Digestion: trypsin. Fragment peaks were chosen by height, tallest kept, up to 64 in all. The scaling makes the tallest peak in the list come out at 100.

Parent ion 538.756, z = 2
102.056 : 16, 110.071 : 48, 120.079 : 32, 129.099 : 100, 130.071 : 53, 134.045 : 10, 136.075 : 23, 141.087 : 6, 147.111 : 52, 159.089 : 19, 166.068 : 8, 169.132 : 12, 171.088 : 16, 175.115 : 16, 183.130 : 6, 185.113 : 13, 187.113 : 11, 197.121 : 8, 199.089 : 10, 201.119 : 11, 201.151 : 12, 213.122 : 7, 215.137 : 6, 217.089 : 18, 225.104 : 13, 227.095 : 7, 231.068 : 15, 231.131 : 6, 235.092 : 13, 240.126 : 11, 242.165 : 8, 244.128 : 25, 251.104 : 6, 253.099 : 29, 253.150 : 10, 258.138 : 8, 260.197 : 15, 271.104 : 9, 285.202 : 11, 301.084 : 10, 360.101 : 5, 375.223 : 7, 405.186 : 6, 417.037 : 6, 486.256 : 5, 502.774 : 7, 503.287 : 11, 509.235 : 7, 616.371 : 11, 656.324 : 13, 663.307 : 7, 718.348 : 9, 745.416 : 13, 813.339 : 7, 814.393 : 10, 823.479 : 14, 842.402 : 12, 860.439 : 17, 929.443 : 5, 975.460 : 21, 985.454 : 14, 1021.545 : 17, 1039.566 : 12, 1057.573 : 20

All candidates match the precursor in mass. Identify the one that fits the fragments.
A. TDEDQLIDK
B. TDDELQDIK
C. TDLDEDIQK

Best fit: B

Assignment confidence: 99%
Peaks accounted for: 102.06 -> imm E; 147.11 -> y1; 260.20 -> y2; 375.22 -> y3; 486.26 -> y4-NH3; 503.29 -> y4; 616.37 -> y5; 745.42 -> y6; 860.44 -> y7; 975.46 -> y8